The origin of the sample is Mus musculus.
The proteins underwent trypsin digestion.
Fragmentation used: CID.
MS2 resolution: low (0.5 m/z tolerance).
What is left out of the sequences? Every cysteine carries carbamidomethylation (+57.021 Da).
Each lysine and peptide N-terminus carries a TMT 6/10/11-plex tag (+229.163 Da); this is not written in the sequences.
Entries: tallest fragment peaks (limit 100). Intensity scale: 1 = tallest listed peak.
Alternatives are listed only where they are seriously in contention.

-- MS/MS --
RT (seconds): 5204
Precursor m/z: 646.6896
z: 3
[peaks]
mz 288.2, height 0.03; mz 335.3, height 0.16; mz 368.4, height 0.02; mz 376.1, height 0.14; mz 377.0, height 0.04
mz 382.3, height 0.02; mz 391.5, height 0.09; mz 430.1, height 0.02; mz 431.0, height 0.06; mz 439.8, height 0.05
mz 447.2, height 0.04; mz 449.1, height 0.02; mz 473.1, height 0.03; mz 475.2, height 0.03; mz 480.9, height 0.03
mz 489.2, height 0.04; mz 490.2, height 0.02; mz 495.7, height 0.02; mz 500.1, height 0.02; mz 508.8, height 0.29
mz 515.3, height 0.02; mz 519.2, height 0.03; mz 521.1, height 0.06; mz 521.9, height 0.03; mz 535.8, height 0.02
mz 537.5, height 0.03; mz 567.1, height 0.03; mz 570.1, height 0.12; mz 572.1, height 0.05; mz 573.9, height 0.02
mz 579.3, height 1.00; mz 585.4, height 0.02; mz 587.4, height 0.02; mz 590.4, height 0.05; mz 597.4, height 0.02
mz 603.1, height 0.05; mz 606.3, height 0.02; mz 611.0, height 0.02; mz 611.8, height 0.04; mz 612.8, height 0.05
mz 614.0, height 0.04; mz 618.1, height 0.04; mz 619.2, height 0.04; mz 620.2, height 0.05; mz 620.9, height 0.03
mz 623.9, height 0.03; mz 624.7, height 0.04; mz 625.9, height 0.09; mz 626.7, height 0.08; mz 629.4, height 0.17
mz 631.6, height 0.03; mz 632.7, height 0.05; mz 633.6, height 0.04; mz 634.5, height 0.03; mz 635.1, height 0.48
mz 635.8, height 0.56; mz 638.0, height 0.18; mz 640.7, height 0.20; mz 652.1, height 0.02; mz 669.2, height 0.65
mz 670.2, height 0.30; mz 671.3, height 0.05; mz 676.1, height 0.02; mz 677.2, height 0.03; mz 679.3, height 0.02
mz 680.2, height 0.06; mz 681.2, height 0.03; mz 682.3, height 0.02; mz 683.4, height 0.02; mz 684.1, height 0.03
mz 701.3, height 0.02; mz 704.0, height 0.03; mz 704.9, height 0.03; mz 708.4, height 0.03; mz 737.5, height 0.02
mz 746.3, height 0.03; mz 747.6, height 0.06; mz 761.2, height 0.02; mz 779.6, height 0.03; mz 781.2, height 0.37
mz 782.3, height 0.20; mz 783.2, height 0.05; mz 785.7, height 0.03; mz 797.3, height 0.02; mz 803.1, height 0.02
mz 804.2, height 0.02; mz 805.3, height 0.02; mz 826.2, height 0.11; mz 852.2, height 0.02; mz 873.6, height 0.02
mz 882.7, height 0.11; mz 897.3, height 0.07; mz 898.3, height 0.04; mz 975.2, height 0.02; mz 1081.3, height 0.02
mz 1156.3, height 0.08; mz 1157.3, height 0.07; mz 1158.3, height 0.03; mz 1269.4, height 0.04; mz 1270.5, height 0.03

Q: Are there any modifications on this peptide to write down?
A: No modifications to list.

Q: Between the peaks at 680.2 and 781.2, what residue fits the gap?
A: The observed gap, 101.0, agrees with the residue mass of threonine (T), 101.0.

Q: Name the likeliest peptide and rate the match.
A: SISYTPYDLPGNLLR
Confidence: very high, 99%

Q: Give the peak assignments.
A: y10++ 579.3 | y6+ 669.2 | b9++ 635.1 | b5+ 781.2 | y6+ iso1 670.2 | parent-H2O+++ 640.7 | y11++ 629.4 | y6++ 335.3 | b13++ 826.2 | b14++ 882.7 | y7++ 391.5 | y8+ 897.3 | b4+ 680.2 | y5+ 572.1 | b9+ 1269.4 | a3+ 489.2 | y8+ iso1 898.3 | b9+ iso1 1270.5 | b4+ iso1 681.2 | y4+ 515.3 | b2+ 430.1

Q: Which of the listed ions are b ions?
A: b2, b4, b5, b9, b13 and b14.

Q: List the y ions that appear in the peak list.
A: y4, y5, y6, y7, y8, y10 and y11.

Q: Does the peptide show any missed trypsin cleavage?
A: None were missed.

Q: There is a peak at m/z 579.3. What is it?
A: m/z 579.3, ion y10++, the last 10 residues (PYDLPGNLLR), charge 2+.